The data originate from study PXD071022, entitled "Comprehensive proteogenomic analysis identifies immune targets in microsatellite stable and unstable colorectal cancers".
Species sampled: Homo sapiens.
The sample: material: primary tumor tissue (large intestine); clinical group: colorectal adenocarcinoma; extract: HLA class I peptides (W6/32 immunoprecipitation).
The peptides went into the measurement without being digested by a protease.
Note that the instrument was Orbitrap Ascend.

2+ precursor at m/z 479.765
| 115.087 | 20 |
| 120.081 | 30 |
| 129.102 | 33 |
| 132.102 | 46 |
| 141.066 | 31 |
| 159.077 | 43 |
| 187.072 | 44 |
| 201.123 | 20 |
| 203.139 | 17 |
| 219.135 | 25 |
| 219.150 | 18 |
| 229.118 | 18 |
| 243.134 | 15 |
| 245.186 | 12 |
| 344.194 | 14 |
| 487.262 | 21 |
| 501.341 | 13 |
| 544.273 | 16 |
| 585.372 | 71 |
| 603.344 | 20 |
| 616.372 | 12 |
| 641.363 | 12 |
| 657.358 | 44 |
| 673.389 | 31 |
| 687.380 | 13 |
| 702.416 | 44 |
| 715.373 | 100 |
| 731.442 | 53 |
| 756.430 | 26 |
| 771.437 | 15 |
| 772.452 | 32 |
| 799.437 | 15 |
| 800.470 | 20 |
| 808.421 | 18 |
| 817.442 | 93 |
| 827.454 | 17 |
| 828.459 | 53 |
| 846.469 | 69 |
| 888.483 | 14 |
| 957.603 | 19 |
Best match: GEVGDLKQL
Certainty: almost certain, 99%
Elemental formula: C41H71N11O15; Protein match: EMILIN-2 (EMILIN2, Q9BXX0); Order not fixed by the main ion series: G1-E2, L6-Q8
What each peak is: y1 = 132.10 | b2 = 187.07 | a2 = 159.08 | y7 = 772.45 | y6 = 673.39 | y2-NH3 = 243.13 | y4 = 501.34 | y5 = 616.37